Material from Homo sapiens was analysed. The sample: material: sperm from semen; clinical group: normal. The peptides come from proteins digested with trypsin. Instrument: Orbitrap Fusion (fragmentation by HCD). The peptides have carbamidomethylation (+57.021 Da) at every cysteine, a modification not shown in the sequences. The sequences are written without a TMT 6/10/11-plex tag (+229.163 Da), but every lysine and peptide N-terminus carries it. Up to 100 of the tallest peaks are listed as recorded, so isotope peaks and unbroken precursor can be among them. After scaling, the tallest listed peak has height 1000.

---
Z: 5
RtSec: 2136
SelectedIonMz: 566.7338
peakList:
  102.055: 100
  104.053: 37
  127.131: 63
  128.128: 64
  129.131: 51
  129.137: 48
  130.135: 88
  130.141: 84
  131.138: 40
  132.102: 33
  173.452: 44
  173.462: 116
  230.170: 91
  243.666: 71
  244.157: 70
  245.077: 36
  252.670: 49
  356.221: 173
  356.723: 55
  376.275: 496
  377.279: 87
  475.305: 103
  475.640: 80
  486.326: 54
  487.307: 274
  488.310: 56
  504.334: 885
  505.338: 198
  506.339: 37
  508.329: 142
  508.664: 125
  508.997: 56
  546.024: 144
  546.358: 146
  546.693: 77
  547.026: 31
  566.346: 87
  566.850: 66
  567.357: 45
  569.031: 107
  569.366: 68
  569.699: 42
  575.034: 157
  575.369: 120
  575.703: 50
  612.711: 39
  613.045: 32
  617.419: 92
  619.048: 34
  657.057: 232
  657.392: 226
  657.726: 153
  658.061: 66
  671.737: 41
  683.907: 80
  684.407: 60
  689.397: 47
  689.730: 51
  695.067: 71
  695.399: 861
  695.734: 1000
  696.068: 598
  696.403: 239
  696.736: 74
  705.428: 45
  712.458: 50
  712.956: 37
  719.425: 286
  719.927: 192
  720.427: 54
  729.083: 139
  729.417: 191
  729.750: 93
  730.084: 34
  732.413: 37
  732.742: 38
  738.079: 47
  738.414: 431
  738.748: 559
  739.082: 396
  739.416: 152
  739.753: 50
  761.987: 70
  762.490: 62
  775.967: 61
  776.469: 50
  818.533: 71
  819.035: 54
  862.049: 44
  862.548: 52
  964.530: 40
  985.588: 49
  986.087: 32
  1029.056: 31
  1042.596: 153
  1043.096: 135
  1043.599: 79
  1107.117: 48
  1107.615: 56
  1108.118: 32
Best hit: RLPDLIKEVLSMDDEIQK
Match probability: 99%
Modified residues: only the fixed ones; Theoretical neutral mass: 2828.6290 Da; Precursor error: +1.3 ppm; Intensity explained: 79%; Protein: Glutamine--fructose-6-phosphate aminotransferase [isomerizing] 1 (GFPT1, Q06210); Organism: Homo sapiens; Measured neutral mass: 2828.633 Da
Annotation: 376.275 y_1 +K, 504.334 y_2 +Q, 252.670 y_2++, 617.419 y_3 +I, 356.221 b_4++, 712.458 b_8++, 475.305 b_8+++, 761.987 b_9++ +V, 508.329 b_9+++, 818.533 b_10++ +L, 546.024 b_10+++, 862.049 b_11++ +S, 575.034 b_11+++, 657.057 b_13+++ +MD, 1042.596 b_14++ +D, 695.399 b_14+++, 1107.117 b_15++ +E, 738.414 b_15+++, 486.326 y_2-H2O, 487.307 y_2-NH3, 244.157 y_2-NH3++, 245.077 int. DE, 102.055 imm E, 104.053 imm M, 230.170 intact tag, 127.131 reporter ion, 128.128 reporter ion, 129.131 reporter ion, 129.137 reporter ion, 130.135 reporter ion, 130.141 reporter ion, 131.138 reporter ion, 356.723 b_4++ isotope, 377.279 y_1 isotope, 475.640 b_8+++ isotope, 488.310 y_2-NH3 isotope, 505.338 y_2 isotope, 506.339 y_2 2nd isotope, 508.664 b_9+++ isotope, 508.997 b_9+++ 2nd isotope, 546.358 b_10+++ isotope, 546.693 b_10+++ 2nd isotope, 547.026 b_10+++ 3rd isotope, 575.369 b_11+++ isotope, 575.703 b_11+++ 2nd isotope, 657.392 b_13+++ isotope, 657.726 b_13+++ 2nd isotope, 658.061 b_13+++ 3rd isotope, 695.734 b_14+++ isotope, 696.068 b_14+++ 2nd isotope, 696.403 b_14+++ 3rd isotope, 712.956 b_8++ isotope, 738.748 b_15+++ isotope, 739.082 b_15+++ 2nd isotope, 739.416 b_15+++ 3rd isotope, 762.490 b_9++ isotope, 819.035 b_10++ isotope, 862.548 b_11++ isotope, 1043.096 b_14++ isotope, 1043.599 b_14++ 2nd isotope, 1107.615 b_15++ isotope, 1108.118 b_15++ 2nd isotope